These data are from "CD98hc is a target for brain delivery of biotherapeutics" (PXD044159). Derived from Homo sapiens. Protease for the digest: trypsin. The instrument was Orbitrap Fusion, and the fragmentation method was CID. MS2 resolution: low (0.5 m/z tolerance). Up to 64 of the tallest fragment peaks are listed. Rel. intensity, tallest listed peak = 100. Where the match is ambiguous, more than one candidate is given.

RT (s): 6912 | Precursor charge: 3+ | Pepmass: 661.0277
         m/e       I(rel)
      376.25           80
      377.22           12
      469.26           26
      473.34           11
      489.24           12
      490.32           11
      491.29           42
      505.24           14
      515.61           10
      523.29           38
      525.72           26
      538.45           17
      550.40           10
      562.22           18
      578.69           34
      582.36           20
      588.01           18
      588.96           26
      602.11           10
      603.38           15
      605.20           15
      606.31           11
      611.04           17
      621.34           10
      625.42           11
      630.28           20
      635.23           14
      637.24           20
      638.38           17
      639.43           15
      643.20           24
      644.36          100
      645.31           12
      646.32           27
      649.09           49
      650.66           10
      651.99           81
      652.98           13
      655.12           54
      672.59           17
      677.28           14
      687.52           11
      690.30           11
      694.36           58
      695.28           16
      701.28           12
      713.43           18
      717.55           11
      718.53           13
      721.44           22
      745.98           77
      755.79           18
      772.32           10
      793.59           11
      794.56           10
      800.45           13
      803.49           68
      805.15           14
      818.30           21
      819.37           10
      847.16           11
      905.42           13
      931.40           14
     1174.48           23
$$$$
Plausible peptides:
* [+229.1629]-AFSEIQGLTDQADK[+229.1629] [probable]
Calculated monoisotopic mass: 1980.0570 Da | Intensity explained: 30% | Bond coverage: 7 of 13 | Taxon: Homo sapiens
Fragment ions: 376.25 = y1 | 491.29 = y2 | 562.22 = y3 | 690.30 = y4 | 905.42 = b6 | 538.45 = b8^2 | 588.96 = b9^2 | 745.98 = b12^2 | 803.49 = b13^2 | 646.32 = b10^2 or b4-H2O | 655.12 = p-H2O^3 | 377.22 = y1+i